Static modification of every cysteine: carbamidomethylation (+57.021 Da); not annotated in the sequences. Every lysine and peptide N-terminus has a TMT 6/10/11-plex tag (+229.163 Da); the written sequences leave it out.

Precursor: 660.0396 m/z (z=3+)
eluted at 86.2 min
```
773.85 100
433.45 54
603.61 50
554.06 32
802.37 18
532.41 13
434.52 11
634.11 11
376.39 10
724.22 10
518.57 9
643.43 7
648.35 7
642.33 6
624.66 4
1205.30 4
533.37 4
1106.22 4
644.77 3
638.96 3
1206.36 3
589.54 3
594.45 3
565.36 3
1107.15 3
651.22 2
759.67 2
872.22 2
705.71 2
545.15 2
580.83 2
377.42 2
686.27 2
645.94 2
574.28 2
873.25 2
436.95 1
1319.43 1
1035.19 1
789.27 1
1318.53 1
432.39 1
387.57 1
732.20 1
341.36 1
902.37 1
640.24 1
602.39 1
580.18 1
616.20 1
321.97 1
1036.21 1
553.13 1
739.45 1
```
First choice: GPGGTSDAYAVIQVGK
Probability correct: 99%
Mods: only the fixed ones
Chemical formula: C82[13C]8H146N20[15N]2O27
Mass error: +1.7 ppm
Protein match: Rab11 family-interacting protein 1 (RAB11FIP1, Q6WKZ4)
Location: 34-49
Observed mass: 1977.097 Da
Residues the ladder does not order: G1-D7, A8-Y9, A10-V11, I12-Q13
Peaks accounted for:
mz,ion
376.39,y1
377.42,y1 13C
433.45,y2
434.52,y2 13C
518.57,b9++
532.41,y3
533.37,y3 13C
554.06,y8++ or b10++
589.54,y9++
594.45,b11-H2O++
603.61,b11++
643.43,y4-NH3
724.22,b13++
773.85,b14++ or y5
802.37,b15++

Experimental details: Sample species: Homo sapiens. Sample details: run type: fraction series; material: hiPSC-derived pancreatic endocrine cells and adult pancreatic islets (mixed in TMT pool); extract: basic pH reversed-phase peptide fraction. Digestion of the proteins employed trypsin. Fragmentation was carried out by CID, with Orbitrap Fusion as the instrument. Expect fragment mass errors of up to 0.5 m/z.